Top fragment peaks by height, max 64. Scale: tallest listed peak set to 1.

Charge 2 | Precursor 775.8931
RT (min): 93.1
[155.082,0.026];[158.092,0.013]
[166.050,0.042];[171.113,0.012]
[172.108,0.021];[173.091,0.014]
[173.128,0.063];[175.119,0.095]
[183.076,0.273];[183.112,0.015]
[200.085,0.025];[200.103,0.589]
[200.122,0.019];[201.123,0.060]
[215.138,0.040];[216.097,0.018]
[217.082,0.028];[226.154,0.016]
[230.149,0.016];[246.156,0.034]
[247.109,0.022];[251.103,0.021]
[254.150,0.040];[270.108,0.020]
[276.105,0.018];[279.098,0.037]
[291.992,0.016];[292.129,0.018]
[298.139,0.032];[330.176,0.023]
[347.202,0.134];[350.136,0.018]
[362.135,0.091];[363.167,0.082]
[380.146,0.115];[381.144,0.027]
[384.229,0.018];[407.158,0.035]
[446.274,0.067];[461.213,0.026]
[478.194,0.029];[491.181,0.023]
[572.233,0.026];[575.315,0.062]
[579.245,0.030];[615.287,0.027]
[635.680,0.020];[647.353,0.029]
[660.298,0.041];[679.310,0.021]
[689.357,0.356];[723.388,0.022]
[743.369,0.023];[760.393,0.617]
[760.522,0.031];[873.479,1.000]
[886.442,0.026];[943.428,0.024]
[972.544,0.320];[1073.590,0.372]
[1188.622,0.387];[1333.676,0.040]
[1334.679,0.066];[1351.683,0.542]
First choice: AQYDTVLANEVTAR
Match confidence: 0.99
Close rivals: nothing close
Calculated monoisotopic mass: 1549.7736 Da
Matched intensity: 88%
Backbone bonds with an ion: 12 of 13
Stretches of unproven order: A1-Q2
Peaks accounted for: 155.08 -> int. TA-H2O; 158.09 -> y1-NH3; 172.11 -> a2; 173.09 -> int. TA; 173.13 -> int. TV-CO; 175.12 -> y1; 183.08 -> b2-NH3; 183.11 -> int. TV-H2O; 200.10 -> b2; 201.12 -> int. TV; 217.08 -> int. DT; 246.16 -> y2; 251.10 -> int. YD-CO; 279.10 -> int. YD; 292.13 -> int. QY; 330.18 -> y3-NH3; 347.20 -> y3; 362.14 -> int. YDT-H2O; 363.17 -> b3; 380.15 -> int. YDT; 407.16 -> int. QYD; 446.27 -> y4; 478.19 -> b4; 575.32 -> y5; 579.25 -> b5; 660.30 -> b6-H2O; 689.36 -> y6; 743.37 -> y7-NH3; 760.39 -> y7; 873.48 -> y8; 972.54 -> y9; 1073.59 -> y10; 1188.62 -> y11; 1333.68 -> y12-H2O; 1351.68 -> y12

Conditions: Sample conditions: organism: Bdellovibrio bacteriovorus; material: cells; extract: whole cell extract; method: Q Exactive, HCD, 120 min gradient. The enzyme used for digestion was trypsin. Dissociation method: HCD.